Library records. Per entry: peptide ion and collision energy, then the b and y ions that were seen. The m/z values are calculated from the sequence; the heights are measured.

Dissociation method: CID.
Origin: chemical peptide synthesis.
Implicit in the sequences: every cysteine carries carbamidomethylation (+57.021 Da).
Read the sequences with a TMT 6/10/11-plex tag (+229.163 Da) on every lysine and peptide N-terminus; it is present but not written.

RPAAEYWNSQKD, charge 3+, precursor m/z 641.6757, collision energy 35
313.203 8 b4++
377.724 40 b5++
386.271 8 b1
459.256 20 b6++
491.303 36 y2
552.295 56 b7++
554.361 4 b3
609.317 100 b8++
619.361 32 y3
625.398 8 b4
652.833 12 b9++
706.393 56 y4
716.862 20 b10++
754.441 16 b5
769.378 4 y11++
820.436 44 y5
917.504 28 b6
1006.516 8 y6
1103.583 8 b7
1169.579 8 y7
1217.626 4 b8

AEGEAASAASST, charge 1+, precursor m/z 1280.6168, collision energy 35
430.250 29 b2
487.271 15 b3
616.314 88 b4
687.351 75 b5
758.388 100 b6
845.420 81 b7
916.457 59 b8
987.494 84 b9
1074.526 29 b10

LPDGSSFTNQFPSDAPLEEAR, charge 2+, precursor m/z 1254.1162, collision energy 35
375.199 2 y3
504.241 1 y4
555.334 34 b3
612.355 2 b4
617.325 2 y5
699.387 3 b5
714.378 12 y6
785.415 100 y7
786.419 26 b6
787.876 2 y14++
900.442 3 y8
933.488 3 b7
987.474 3 y9
1034.536 4 b8
1082.993 12 y20++
1084.527 50 y10
1148.578 7 b9
1231.595 15 y11
1276.637 12 b10
1359.654 3 y12
1423.706 23 b11
1473.697 6 y13
1574.745 6 y14
1607.790 1 b13
1721.813 5 y15
1722.817 46 b14
1793.854 5 b15
1808.845 3 y16
1895.877 1 y17
1952.898 30 y18

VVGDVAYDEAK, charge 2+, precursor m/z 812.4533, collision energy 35
329.239 31 b1
376.276 54 y1
428.307 12 b2
447.313 27 y2
485.328 11 b3
512.779 2 y7++
570.293 4 y8++
576.355 65 y3
598.803 2 y9++
600.355 100 b4
648.338 3 y10++
691.382 16 y4
699.424 29 b5
770.461 27 b6
854.446 39 y5
925.483 35 y6
933.524 15 b7
1024.551 79 y7
1048.551 52 b8
1139.578 12 y8
1177.594 14 b9
1196.600 31 y9
1248.631 9 b10
1295.668 33 y10

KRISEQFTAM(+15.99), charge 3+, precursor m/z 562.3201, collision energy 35
166.053 5 y1
237.090 8 y2
338.138 3 y3
485.206 3 y4
536.848 9 b5++
587.428 1 b1
600.877 10 b6++
674.411 27 b7++
724.935 49 b8++
743.529 1 b2
760.453 100 b9++

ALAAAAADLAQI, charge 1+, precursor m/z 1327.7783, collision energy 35
414.291 7 b2
485.328 13 b3
556.366 20 b4
627.403 29 b5
698.440 35 b6
769.477 27 b7
884.504 100 b8
997.588 63 b9
1068.625 72 b10
1196.684 55 b11

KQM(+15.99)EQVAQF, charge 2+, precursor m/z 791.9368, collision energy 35
464.250 2 y4
496.286 5 b4++
560.315 20 b5++
587.428 7 b1
609.849 46 b6++
645.368 27 b7++
709.397 100 b8++
715.487 2 b2
991.565 5 b4
1119.623 2 b5
1218.692 5 b6
1289.729 7 b7

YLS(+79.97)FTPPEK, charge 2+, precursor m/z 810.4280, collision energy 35
376.276 10 y1
393.234 11 b1
505.318 2 y2
506.318 13 b2
602.371 6 y3
699.424 100 y4
800.472 8 y5
921.432 12 b5
947.540 19 y6
1114.538 3 y7
1115.538 1 b7
1227.622 2 y8
1244.580 3 b8

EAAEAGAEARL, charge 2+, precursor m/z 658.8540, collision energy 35
359.213 70 b1
430.250 14 b2
488.283 2 y4
501.287 15 b3
559.320 2 y5
593.307 42 b10++
616.341 8 y6
630.330 45 b4
687.378 37 y7
701.367 17 b5
758.388 17 b6
816.421 10 y8
829.425 25 b7
887.458 14 y9
958.468 100 b8
1029.505 7 b9

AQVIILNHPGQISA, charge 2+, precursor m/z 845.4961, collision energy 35
301.207 6 b1
429.266 5 b2
525.291 2 y10++
528.334 11 b3
559.848 8 b8++
572.304 32 y6
608.374 4 b9++
631.367 3 y12++
636.885 7 b10++
641.418 14 b4
695.396 4 y13++
700.914 46 b11++
709.363 9 y7
754.502 29 b5
757.456 57 b12++
800.972 100 b13++
823.406 44 y8
867.586 14 b6
936.490 3 y9
981.629 22 b7
1049.574 6 y10
1118.688 41 b8
1162.658 3 y11
1261.726 4 y12
1389.785 2 y13

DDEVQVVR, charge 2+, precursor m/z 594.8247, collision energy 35
175.119 11 y1
274.187 5 y2
345.197 30 b1
373.256 4 y3
460.224 100 b2
501.314 9 y4
589.267 22 b3
600.383 24 y5
688.335 28 b4
729.425 78 y6
816.394 66 b5
844.452 30 y7
915.462 57 b6
1014.531 41 b7